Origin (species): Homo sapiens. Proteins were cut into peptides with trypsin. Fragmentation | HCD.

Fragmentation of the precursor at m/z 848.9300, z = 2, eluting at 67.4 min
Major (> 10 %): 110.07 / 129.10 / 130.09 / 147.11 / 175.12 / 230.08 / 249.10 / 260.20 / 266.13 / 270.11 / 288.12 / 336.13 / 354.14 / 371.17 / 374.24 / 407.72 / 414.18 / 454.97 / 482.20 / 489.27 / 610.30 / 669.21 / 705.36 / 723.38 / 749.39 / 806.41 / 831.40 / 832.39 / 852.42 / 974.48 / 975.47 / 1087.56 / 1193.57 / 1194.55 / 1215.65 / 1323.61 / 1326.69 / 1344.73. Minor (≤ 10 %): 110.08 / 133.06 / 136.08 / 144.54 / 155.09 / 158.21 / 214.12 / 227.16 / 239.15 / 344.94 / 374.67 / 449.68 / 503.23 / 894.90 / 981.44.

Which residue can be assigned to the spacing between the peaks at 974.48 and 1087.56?
They sit 113.08 apart, and that matches leucine or isoleucine (L/I) (residue mass 113.08).

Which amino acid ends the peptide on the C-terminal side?
Lysine (K)

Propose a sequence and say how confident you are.
SEHQKLEENIDNIK
Confidence in the match: very strong

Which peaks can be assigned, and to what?
| m/z | ion |
|---|---|
| 147.11 | y1 |
| 260.20 | y2 |
| 374.24 | y3 |
| 489.27 | y4 |
| 974.48 | y8 |
| 1087.56 | y9 |
| 1215.65 | y10 |
| 354.14 | b3 |
| 482.20 | b4 |
| 610.30 | b5 |
| 723.38 | b6 |
| 852.42 | b7 |
| 1323.61 | b11 |
| 129.10 | y1-H2O |
| 130.09 | y1-NH3 |
| 1326.69 | y11-NH3 |
| 336.13 | b3-H2O |
| 705.36 | b6-H2O |
| 230.08 | int DN |
| 266.13 | int HQ |
| 110.07 | imm(H) |

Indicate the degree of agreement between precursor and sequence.
Calculated m/z: 848.9287; error: +1.6 ppm.

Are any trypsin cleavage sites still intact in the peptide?
Missed after K5; count 1.

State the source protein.
DNA repair protein RAD50 (RAD50, Q92878), residues 1055 to 1068.